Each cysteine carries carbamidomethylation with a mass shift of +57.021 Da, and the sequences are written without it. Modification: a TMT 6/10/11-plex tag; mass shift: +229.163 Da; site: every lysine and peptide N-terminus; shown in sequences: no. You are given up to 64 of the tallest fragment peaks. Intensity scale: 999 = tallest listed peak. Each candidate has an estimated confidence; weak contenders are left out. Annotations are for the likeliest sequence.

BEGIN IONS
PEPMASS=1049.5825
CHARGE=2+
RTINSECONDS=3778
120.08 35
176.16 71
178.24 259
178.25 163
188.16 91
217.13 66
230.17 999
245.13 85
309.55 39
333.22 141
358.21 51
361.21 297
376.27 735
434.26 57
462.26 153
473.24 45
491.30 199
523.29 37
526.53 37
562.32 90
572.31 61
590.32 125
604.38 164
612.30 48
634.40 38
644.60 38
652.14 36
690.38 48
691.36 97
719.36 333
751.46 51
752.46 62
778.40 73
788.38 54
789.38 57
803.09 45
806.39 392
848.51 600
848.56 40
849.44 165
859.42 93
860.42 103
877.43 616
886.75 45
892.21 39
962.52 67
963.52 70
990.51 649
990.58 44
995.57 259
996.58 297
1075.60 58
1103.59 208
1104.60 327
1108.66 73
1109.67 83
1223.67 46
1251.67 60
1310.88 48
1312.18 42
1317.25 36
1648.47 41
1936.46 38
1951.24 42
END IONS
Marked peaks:
Imm-F 120.08
int(FP-CO) 217.13
tag ion 230.17
int(FP) 245.13
a1 333.22
int(IFP) 358.21
b1 361.21
y1 376.27
a2 434.26
b2 462.26
int(PFLN[+0.9840]) 473.24
y2 491.30
a3 562.32
b3-H2O 572.31
b3 590.32
y3 604.38
a4 691.36
b4 719.36
y4 751.46
a5 778.40
b5-H2O 788.38
b5 806.39
y5 848.51
a6 849.44
b6-H2O 859.42
b6-H2O+i 860.42
b6 877.43
a7 962.52
a7+i 963.52
b7 990.51
y6 995.57
y6+i 996.58
a8 1075.60
b8 1103.59
y7 1108.66
y7+i 1109.67
Putative peptide: MTQESALIFPFLN[+0.9840]K
Assignment confidence: almost certain
Modified residues: deamidation on N13; Elemental formula: C92[13C]8H158N18[15N]2O26S; Mass error: -3.9 ppm; Explained intensity: 80%; Protein match: Cell adhesion molecule 3 (Cadm3, Q99N28); Residues: 276-289; Residues the ladder does not order: none

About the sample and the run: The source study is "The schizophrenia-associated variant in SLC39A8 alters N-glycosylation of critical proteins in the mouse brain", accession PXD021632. Sample species: Mus musculus. Cortex lysed in SDS, S-trap tryptic digestion, N-glycopeptide enrichment by HILIC and multi-lectin (ConA, WGA, RCA120), PNGase F deglycosylation, TMT 10-plex labelling, high-pH fractionation into 15 fractions, Orbitrap Fusion Lumos LC-MS/MS. Sample conditions: material: cerebral cortex; time: adult; extract: N-glycopeptides (HILIC and multi-lectin enrichment, PNGase F deglycosylated); fraction: 13. Peptides were produced with trypsin as the protease. Fragment spectra were generated by HCD and measured on Orbitrap Fusion Lumos.